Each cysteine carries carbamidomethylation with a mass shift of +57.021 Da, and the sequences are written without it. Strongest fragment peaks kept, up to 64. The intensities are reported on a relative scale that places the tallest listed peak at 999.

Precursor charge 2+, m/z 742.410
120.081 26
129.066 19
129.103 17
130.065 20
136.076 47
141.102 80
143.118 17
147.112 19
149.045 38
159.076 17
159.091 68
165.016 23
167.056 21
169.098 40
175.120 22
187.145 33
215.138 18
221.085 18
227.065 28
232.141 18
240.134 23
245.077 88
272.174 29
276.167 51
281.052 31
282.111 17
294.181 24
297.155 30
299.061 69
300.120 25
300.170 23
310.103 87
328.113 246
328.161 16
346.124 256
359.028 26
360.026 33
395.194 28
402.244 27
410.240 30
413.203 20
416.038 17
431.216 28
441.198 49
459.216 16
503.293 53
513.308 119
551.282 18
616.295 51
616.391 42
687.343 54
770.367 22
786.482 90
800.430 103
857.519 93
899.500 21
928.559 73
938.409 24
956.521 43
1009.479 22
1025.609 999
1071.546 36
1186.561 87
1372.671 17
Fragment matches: y1 175.120; y2 232.141; y4 402.244; y5 503.293; y8 786.482; y9 857.519; y10 928.559; y11 1025.609; y11++ 513.308; b2 245.077; b3 346.124; b2-H2O 227.065; b3-H2O 328.113; b4-H2O 441.198; internal-AG 129.066; internal-PA-CO 141.102; internal-TG 159.076; internal-PA 169.098; internal-TI-CO 187.145; internal-TI 215.138; internal-PAA 240.134; internal-PAAG 297.155; internal-PAAGI 410.240
Rank 1: EDTIPAAGIITGIGR (0.99)
PTMs: none
Theoretical neutral mass: 1482.8042 Da
Share of listed intensity explained: 64%
Backbone bonds with an ion: 10 of 14
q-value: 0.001
Species: Legionella pneumophila
Measured neutral mass: 1482.805 Da
Specificity: one end was not made by the enzyme

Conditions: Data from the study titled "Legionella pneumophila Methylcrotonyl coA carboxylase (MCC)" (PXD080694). The study's record names Legionella pneumophila subsp. pneumophila and Legionella pneumophila subsp. pneumophila str. Philadelphia 1. Recorded for this sample: strain: Philadelphia 1 (ATCC 33152); extract: StrepXT affinity purification, SDS-PAGE gel band. The peptides result from digestion with trypsin. The data come from Orbitrap Exploris 240.